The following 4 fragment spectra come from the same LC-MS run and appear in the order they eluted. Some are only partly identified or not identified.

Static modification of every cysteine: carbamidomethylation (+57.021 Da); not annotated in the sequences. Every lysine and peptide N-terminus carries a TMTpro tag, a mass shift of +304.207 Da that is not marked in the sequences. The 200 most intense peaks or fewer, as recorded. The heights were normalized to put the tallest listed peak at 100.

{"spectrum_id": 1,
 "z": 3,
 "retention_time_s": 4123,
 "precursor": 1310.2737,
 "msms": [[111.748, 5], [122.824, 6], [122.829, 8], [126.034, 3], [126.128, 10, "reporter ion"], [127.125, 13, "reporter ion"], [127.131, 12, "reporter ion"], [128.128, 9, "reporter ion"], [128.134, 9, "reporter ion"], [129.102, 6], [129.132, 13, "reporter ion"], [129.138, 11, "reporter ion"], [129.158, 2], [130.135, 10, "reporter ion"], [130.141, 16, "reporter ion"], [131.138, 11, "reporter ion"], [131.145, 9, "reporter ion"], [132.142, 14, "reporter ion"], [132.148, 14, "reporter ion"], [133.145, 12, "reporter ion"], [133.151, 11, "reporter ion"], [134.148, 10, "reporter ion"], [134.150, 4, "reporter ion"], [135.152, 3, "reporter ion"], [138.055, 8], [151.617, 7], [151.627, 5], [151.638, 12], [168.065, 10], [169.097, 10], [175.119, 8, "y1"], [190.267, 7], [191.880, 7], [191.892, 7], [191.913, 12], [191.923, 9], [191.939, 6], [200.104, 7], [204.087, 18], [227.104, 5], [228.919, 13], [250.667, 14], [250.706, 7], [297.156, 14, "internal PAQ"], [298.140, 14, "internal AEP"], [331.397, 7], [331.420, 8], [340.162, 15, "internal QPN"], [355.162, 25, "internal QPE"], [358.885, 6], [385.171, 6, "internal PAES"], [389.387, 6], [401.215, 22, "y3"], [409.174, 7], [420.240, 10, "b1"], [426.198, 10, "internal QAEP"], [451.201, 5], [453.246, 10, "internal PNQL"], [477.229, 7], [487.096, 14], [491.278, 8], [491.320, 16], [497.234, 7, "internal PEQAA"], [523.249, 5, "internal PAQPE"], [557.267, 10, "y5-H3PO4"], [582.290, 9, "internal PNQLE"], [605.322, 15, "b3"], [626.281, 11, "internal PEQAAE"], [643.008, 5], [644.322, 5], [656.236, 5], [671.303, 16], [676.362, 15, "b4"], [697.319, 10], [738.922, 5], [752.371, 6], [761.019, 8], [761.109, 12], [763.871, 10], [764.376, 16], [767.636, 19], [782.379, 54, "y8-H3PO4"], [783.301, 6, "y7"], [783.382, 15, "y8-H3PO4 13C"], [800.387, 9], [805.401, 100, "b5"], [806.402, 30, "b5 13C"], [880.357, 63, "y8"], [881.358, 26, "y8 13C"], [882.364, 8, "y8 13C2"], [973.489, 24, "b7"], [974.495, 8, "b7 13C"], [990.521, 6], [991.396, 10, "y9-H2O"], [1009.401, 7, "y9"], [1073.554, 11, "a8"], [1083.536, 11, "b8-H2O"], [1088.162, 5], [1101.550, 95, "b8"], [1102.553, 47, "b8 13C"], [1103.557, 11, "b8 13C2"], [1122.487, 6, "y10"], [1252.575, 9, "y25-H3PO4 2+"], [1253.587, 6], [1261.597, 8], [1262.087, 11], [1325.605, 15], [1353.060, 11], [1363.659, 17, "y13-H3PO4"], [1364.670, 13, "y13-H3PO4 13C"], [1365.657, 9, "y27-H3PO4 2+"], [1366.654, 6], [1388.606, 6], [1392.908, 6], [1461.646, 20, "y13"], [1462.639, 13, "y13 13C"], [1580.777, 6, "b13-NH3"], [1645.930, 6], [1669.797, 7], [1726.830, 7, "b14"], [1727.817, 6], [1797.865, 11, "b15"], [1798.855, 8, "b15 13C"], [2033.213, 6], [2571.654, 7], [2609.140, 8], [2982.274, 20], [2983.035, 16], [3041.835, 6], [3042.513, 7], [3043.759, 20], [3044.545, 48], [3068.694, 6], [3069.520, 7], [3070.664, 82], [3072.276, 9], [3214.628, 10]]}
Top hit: DGQAEPAQPEQAAEAPAESSAQPNQLEPGASS(ph)PER 80% / DGQAEPAQPEQAAEAPAESSAQPNQLEPGAS(ph)SPER 15%
Localization is not certain.

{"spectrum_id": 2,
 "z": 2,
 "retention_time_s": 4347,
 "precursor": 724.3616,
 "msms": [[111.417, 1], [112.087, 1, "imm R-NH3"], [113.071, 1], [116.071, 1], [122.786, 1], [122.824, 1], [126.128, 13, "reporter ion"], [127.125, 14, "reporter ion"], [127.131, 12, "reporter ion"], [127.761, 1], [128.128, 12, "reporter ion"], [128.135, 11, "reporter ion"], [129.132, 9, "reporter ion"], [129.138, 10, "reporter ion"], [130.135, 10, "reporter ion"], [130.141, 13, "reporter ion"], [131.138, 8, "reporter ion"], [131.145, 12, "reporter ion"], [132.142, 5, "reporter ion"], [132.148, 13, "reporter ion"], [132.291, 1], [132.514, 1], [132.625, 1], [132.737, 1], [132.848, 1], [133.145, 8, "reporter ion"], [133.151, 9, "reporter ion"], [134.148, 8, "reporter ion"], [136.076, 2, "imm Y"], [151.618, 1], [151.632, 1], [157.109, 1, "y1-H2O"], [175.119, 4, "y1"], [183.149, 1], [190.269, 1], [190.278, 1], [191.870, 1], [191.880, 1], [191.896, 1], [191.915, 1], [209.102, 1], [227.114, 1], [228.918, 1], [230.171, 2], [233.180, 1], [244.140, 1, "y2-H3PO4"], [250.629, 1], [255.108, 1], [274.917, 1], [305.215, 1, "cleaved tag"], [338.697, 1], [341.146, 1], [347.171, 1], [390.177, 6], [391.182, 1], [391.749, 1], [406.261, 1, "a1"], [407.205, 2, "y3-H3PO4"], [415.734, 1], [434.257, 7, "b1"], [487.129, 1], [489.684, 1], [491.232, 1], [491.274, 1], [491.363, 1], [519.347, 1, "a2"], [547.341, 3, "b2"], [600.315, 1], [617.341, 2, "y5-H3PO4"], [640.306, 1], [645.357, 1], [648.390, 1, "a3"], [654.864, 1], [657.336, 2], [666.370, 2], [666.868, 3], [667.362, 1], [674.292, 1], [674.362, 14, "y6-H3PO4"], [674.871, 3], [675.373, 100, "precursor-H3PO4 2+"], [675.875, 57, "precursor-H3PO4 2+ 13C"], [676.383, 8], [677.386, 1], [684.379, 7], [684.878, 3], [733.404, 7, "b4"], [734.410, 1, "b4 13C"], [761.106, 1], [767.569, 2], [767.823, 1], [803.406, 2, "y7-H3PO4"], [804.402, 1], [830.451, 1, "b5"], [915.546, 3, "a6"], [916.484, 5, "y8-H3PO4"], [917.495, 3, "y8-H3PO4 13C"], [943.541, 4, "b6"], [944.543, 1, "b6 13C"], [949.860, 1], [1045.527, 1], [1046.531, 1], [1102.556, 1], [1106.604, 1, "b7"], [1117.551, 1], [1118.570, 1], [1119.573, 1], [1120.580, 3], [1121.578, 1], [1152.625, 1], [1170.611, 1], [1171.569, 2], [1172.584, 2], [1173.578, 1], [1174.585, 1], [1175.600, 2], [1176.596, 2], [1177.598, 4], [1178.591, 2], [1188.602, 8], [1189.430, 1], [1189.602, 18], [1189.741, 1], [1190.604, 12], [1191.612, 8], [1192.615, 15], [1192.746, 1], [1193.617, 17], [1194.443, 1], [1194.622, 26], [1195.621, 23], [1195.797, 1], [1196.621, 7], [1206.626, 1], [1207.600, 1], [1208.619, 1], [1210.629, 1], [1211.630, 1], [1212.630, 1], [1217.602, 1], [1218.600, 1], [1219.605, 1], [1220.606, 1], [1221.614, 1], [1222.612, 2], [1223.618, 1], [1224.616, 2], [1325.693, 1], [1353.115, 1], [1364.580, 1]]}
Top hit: ELEGPIYS(ph)R 99%
Elemental formula: C55[13C]7H100N13[15N]2O22P; Monoisotopic mass: 1446.7081 Da; Bond coverage: 7 of 8

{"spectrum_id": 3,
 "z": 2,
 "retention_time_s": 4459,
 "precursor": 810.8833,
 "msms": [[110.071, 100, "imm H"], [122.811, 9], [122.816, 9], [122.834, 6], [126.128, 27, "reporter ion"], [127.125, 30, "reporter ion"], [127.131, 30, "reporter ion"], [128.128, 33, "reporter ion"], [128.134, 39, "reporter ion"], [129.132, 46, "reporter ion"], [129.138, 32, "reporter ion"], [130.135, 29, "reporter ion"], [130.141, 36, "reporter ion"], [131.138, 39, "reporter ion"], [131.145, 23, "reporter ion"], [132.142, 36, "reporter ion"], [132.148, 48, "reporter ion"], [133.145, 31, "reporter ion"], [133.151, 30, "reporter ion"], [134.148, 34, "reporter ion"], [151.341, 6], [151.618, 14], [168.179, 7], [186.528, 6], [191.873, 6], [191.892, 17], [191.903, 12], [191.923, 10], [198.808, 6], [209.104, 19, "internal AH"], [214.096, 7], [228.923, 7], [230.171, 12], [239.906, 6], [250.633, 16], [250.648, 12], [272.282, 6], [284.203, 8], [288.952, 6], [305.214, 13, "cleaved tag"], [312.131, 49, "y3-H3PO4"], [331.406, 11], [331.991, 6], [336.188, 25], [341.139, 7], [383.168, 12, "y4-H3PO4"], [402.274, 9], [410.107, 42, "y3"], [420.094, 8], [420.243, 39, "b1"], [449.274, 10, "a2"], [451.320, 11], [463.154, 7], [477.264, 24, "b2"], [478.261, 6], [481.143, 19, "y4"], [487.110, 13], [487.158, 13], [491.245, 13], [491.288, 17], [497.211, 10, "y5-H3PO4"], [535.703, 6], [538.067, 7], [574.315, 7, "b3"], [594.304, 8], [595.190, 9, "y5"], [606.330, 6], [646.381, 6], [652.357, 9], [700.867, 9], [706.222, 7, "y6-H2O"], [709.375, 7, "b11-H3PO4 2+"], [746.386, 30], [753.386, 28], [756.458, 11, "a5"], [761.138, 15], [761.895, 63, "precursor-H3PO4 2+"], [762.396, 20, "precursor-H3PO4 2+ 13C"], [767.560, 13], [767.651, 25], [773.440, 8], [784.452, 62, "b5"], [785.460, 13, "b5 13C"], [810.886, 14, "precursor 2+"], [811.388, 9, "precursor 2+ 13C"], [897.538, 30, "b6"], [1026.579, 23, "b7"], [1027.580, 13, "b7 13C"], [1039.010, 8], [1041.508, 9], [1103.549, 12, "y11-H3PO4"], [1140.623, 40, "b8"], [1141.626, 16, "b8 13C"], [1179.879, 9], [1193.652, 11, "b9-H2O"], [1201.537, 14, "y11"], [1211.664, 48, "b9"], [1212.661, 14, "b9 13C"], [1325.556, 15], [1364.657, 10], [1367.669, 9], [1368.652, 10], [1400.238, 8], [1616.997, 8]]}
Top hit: DGPPLLENAHS(ph)S 90% / DGPPLLENAHSS(ph) 10%
Localization is not certain.
Elemental formula: C60[13C]7H107N16[15N]2O26P; Monoisotopic mass: 1619.7517 Da; Bond coverage: 8 of 11

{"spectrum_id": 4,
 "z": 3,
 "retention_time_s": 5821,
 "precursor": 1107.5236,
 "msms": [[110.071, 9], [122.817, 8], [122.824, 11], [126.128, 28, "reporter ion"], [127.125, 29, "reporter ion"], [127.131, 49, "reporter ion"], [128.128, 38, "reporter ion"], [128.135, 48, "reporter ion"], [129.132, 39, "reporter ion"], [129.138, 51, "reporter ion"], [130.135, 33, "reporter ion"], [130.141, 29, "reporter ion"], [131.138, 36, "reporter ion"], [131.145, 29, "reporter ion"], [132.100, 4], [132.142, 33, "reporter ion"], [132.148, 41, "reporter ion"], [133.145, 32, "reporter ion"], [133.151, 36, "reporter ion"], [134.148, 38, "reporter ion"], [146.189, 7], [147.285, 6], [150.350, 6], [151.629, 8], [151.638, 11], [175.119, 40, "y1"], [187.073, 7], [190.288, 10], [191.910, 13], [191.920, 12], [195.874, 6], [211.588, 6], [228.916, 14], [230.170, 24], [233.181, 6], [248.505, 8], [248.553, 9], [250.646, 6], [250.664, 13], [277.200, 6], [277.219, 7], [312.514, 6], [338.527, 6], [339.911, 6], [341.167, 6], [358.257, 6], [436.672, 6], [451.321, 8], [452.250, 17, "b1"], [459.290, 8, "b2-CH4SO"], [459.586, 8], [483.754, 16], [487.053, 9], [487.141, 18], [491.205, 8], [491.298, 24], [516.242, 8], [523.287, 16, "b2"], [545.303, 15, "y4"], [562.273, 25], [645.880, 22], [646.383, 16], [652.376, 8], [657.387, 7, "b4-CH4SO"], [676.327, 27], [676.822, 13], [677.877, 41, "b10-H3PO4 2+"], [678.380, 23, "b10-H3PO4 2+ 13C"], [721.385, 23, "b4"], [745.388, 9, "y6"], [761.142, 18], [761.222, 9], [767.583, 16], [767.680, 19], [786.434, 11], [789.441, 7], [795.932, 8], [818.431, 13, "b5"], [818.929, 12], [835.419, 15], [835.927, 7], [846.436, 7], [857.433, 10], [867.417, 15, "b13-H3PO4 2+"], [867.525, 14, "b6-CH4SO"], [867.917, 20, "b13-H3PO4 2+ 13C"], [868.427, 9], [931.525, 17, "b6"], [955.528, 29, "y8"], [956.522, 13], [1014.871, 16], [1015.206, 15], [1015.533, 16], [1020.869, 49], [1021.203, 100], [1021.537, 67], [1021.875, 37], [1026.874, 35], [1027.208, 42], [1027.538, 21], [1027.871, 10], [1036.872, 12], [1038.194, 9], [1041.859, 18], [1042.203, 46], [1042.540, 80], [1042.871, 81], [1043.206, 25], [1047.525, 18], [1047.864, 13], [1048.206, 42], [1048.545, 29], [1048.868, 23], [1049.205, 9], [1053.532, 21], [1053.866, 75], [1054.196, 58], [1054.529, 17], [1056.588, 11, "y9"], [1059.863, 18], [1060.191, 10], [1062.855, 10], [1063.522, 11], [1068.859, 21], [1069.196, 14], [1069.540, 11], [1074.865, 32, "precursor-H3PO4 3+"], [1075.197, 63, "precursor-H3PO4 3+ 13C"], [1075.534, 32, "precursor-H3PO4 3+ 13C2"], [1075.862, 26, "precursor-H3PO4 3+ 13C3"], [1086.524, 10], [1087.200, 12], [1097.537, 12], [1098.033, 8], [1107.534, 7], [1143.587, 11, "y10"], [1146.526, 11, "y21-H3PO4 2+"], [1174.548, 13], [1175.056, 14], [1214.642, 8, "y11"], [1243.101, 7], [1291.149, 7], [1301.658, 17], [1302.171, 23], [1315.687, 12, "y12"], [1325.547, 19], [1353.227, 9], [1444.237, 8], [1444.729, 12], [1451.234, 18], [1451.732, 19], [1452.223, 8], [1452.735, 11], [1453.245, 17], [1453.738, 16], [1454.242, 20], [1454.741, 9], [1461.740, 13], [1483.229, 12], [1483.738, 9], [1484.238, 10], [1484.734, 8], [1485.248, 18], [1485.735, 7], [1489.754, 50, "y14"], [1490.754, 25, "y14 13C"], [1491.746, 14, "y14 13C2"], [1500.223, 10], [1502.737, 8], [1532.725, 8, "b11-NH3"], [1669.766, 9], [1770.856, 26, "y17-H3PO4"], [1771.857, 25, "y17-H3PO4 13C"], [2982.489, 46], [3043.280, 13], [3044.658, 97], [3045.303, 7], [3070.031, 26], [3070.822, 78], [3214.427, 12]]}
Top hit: M(ox)APTPIPTRS(ph)PS(ph)DSSTASTPIAEQIER 95%
Elemental formula: C127[13C]7H225N35[15N]2O54P2S; Monoisotopic mass: 3319.5369 Da; Bond coverage: 14 of 26

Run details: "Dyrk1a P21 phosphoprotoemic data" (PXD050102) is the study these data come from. The material is from Mus musculus. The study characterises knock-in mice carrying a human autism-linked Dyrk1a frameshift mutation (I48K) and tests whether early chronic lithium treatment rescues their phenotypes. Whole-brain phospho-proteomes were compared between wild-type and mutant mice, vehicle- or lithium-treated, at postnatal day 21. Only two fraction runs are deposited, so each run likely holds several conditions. Recorded for this sample: material: whole brain; time: postnatal day 21; extract: phosphopeptide immunoaffinity enrichment. Enzyme used for proteolysis: trypsin. Run on Orbitrap Fusion, fragmented with HCD.